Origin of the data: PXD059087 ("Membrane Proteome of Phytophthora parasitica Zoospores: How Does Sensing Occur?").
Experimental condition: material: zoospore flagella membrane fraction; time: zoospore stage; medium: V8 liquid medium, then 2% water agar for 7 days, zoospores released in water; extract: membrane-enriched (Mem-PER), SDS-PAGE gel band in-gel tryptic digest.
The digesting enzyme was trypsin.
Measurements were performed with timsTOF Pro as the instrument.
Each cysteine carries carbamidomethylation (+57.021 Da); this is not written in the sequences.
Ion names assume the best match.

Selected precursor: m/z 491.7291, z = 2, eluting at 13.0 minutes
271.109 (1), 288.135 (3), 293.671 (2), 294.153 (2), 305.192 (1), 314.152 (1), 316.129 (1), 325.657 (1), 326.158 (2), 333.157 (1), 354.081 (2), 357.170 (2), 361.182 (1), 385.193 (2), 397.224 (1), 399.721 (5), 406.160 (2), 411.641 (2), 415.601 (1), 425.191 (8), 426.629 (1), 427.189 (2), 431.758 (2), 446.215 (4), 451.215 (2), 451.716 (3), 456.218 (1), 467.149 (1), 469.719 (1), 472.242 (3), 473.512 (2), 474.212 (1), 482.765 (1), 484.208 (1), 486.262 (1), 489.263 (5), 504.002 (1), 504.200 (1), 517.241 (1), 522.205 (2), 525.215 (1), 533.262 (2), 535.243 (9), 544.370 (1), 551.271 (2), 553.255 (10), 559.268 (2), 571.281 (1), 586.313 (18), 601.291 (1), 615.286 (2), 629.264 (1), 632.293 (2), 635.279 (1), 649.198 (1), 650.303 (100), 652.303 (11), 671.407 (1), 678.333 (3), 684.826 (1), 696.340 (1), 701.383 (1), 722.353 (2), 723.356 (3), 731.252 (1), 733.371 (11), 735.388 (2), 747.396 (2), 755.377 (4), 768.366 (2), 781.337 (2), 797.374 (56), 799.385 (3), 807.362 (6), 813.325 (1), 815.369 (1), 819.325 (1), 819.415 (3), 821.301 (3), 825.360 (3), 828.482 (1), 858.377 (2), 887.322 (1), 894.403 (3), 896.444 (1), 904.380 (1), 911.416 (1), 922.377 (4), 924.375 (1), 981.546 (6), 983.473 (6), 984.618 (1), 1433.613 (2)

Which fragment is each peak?
y(2) 294.153
y(3) 425.191
y(4) 553.255
y(5) 650.303
y(5)²⁺ 325.657
y(6) 797.374
y(7) 911.416
y(7)²⁺ 456.218
b(3) 333.157
y(4)-H2O 535.243
y(6)-CH4SO 733.371
y(7)-NH3 894.403
b(3)-NH3 316.129
b(7)-NH3 819.325
internal-PQMM(ox) 504.200

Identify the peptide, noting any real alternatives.
1. ANFPQMM(ox)K | strong, 90%
2. ANFPQM(ox)MK | very weak, 10%
Same sequence; the site is what is uncertain.

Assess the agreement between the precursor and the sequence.
The calculated m/z equals 491.7279; accordingly, the error equals +2.5 ppm.

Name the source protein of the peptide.
Dihydrolipoyl dehydrogenase (L917_10500, W2L0G4), residues 124 to 131 (not unique: other genes encoding it, 3).

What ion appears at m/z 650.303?
The peak at m/z 650.303 is y(5): the last 5 residues (PQMMK), charge 1+.

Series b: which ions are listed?
b3.